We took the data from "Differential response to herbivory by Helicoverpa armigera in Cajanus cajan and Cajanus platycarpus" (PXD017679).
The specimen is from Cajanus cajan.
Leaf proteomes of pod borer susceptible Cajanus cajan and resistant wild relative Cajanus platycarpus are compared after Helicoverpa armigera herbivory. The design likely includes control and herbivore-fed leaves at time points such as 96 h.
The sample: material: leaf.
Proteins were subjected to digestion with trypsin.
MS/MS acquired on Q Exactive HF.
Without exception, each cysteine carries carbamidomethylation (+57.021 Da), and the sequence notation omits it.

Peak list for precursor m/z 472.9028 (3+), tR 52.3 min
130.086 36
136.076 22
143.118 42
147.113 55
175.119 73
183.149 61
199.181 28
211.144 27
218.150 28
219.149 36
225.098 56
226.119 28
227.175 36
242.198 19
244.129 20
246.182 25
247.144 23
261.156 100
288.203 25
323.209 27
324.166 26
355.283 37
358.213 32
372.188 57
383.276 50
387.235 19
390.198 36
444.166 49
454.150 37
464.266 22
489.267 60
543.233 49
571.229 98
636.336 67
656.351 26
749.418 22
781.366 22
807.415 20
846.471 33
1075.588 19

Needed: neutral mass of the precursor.
A neutral mass of 1415.687 Da follows from (m/z − 1.00728) × 3.

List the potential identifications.
SCSHVPLFVENK 0.99

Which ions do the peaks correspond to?
y(1)-NH3 = 130.086, y(1) = 147.113, int. PL-CO = 183.149, int. PL = 211.144, int. FV-CO = 219.149, int. SH = 225.098, y(2)-NH3 = 244.129, int. FV = 247.144, y(2) = 261.156, int. SHV = 324.166, int. PLF = 358.213, y(3)-H2O = 372.188, y(3) = 390.198, b(4)-H2O = 454.150, y(8)-H2O++ = 464.266, y(4) = 489.267, a(5) = 543.233, b(5) = 571.229, y(5) = 636.336, y(6) = 749.418, b(7) = 781.366, y(7) = 846.471

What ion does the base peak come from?
m/z 261.156: y(2), the last 2 residues (NK), charge 1+.

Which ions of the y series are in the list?
y1, y2, y3, y4, y5, y6 and y7.

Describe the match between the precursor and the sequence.
Against the calculated m/z of 472.9029, the error is -0.1 ppm.